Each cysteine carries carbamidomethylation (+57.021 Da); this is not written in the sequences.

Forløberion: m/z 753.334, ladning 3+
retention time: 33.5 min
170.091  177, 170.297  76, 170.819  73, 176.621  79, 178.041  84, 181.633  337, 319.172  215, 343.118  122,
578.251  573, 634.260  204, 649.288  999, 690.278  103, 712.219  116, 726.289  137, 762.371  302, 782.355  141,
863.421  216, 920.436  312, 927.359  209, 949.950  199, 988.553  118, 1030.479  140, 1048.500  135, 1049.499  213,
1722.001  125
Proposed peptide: NMDEVHGGSPWGAGTIAGSDGSR (prob. 90%)
Modifications: none | Elemental formula: C92H140N30O35S | Intensity explained: 64% | Bond coverage: 10 of 22 | Organism: Saccharomyces cerevisiae | Measured neutral mass: 2256.980 Da | Stretches of unproven order: N1-H6, G7-S9, P10-W11, G18-D20, G21-R23
Matched peaks:
* 319.172 = y3
* 578.251 = y6
* 634.260 = b12^2
* 649.288 = y7
* 726.289 = b6
* 762.371 = y8
* 863.421 = y9
* 920.436 = y10
* 927.359 = b9
* 1030.479 = y12-H2O
* 1048.500 = y12

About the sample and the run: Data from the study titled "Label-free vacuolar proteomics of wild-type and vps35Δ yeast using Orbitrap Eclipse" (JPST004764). The sample material stems from Saccharomyces cerevisiae. Sample conditions: strain: BY4741; material: isolated vacuoles; genotype: vps35 deletion; time: stationary phase. Proteins were digested with trypsin. Setup: Orbitrap Eclipse, HCD.